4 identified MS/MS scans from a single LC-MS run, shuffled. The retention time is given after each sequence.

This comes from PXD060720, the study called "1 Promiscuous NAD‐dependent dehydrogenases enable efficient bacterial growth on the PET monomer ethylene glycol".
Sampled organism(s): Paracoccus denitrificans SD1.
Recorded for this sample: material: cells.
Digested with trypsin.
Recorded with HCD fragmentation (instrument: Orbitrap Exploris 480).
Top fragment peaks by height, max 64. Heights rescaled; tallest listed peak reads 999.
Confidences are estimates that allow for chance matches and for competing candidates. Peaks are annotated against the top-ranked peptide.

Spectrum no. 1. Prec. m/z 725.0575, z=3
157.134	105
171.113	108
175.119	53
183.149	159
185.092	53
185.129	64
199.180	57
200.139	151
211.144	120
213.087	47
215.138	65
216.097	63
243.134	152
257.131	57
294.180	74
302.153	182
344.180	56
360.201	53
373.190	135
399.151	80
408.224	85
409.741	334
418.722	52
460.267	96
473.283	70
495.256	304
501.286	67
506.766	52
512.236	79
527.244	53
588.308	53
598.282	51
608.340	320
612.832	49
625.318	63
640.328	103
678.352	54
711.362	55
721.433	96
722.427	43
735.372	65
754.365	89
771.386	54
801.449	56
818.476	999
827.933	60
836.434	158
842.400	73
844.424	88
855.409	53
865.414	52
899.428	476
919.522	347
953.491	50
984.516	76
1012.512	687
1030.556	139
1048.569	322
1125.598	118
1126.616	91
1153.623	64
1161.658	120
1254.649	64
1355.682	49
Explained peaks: 171.113 [b2], 183.149 [internal-PI-28], 185.092 [internal-PN[+0.9840]-28], 200.139 [internal-AK], 211.144 [internal-PI], 213.087 [internal-PN[+0.9840]], 215.138 [internal-EI-28], 243.134 [internal-EI], 294.180 [y2], 302.153 [b3], 344.180 [internal-IET], 373.190 [b4], 399.151 [internal-PN[+0.9840]GE], 408.224 [y3], 409.741 [y7^2+], 460.267 [y8^2+], 495.256 [y4], 501.286 [b5], 512.236 [internal-PN[+0.9840]GEI], 608.340 [y5], 625.318 [internal-PN[+0.9840]GEII], 678.352 [b13^2+], 801.449 [y7-17], 818.476 [y7], 827.933 [y15-18^2+], 899.428 [b9], 919.522 [y8], 984.516 [a10], 1012.512 [b10], 1030.556 [y9-18], 1048.569 [y9], 1125.598 [b11], 1161.658 [y10], 1254.649 [b12], 1355.682 [b13]
Putative peptide: GLMAKPN[+0.9840]GEIIETPIISNFK
Reliability: 90%
Elution time: 81.3 minutes

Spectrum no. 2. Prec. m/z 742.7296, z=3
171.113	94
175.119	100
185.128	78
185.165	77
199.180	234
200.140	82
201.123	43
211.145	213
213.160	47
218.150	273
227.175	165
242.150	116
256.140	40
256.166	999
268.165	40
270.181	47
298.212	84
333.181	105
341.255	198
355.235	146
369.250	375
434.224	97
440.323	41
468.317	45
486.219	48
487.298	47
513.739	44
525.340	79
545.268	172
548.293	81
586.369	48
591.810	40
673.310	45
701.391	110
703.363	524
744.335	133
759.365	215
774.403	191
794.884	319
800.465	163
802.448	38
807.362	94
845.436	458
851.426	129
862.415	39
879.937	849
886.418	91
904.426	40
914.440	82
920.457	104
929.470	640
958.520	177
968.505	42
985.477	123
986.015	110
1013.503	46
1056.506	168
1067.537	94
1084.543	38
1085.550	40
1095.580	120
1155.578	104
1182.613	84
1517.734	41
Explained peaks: 171.113 [internal-GL], 185.128 [internal-AL], 185.165 [internal-IV-28], 199.180 [internal-LI-28], 200.140 [y2-18], 201.123 [y2-17], 213.160 [internal-IV], 218.150 [y2], 227.175 [internal-LI], 242.150 [internal-GLA], 256.166 [b3], 270.181 [internal-IVG], 298.212 [internal-ALI], 341.255 [a4], 369.250 [b4], 434.224 [y4], 440.323 [a5], 468.317 [b5], 486.219 [internal-PATTD], 525.340 [b6], 548.293 [y11^2+], 591.810 [y12^2+], 703.363 [y7], 759.365 [y15^2+], 774.403 [y8], 794.884 [y16^2+], 845.436 [y9], 851.426 [y17^2+], 879.937 [y18^2+], 920.457 [y19-18^2+], 929.470 [y19^2+], 958.520 [y10], 986.015 [y20^2+], 1095.580 [y11], 1182.613 [y12], 1517.734 [y15]
Putative peptide: AALIVGLAGDYSHIAAPATTDAK
Reliability: 99%
Elution time: 75.7 minutes

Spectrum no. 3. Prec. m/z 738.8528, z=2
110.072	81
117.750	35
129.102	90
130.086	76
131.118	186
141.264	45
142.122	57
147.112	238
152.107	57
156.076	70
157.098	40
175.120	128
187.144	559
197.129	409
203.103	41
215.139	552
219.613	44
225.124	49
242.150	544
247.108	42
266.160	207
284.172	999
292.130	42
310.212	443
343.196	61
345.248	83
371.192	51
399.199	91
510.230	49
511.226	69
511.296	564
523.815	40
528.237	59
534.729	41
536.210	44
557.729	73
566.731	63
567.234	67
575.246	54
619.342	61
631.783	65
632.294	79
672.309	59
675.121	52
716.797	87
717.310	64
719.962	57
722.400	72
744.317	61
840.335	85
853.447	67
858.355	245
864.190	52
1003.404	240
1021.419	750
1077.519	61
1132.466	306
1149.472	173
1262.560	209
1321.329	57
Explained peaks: 110.072 [Imm-H], 129.102 [y1-18], 130.086 [y1-17], 147.112 [y1], 187.144 [a2], 197.129 [b2-18], 215.139 [b2], 242.150 [internal-LQ], 266.160 [y2-18], 284.172 [y2], 292.130 [internal-QY], 310.212 [b3-18], 343.196 [internal-TLQ], 399.199 [y3], 510.230 [y4-18], 528.237 [y4], 566.731 [y9-17^2+], 567.234 [y9-17^2+ M+1], 575.246 [y9^2+], 619.342 [b5], 631.783 [y10^2+], 744.317 [y6], 840.335 [y7-18], 858.355 [y7], 1003.404 [y8-18], 1021.419 [y8], 1132.466 [y9-17], 1149.472 [y9], 1262.560 [y10]
Putative peptide: LTLQYNTDEN[+0.9840]HK
Reliability: 99%
Elution time: 28.1 minutes

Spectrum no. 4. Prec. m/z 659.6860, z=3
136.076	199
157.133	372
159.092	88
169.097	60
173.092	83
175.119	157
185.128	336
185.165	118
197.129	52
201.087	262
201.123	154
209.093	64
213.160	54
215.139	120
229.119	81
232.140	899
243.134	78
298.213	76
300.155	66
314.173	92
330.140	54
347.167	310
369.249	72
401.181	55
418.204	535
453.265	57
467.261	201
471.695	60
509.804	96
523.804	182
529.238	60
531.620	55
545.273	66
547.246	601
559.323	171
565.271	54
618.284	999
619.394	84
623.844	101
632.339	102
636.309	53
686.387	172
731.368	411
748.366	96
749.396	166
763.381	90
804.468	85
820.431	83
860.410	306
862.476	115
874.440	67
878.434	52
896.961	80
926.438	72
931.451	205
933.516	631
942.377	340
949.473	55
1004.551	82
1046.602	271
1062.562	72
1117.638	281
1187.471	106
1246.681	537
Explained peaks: 157.133 [a2], 173.092 [internal-AE-28], 175.119 [y1], 185.128 [b2], 201.087 [internal-AE], 215.139 [internal-EL-28], 232.140 [y2], 243.134 [internal-EL], 298.213 [b3], 314.173 [internal-ELA], 330.140 [y3-17], 347.167 [y3], 369.249 [b4], 401.181 [y4-17], 418.204 [y4], 467.261 [b9^2+], 523.804 [b10^2+], 529.238 [y5-18], 547.246 [y5], 559.323 [b11^2+], 618.284 [y6], 619.394 [b6], 623.844 [b12^2+], 731.368 [y7], 748.366 [y14^2+], 804.468 [b8], 860.410 [y8], 896.961 [y17^2+], 931.451 [y9], 933.516 [b9], 1046.602 [b10], 1117.638 [b11], 1246.681 [b12]
Putative peptide: ALLAIHGQELAELAEAN[+0.9840]GR
Reliability: 99%
Elution time: 72.2 minutes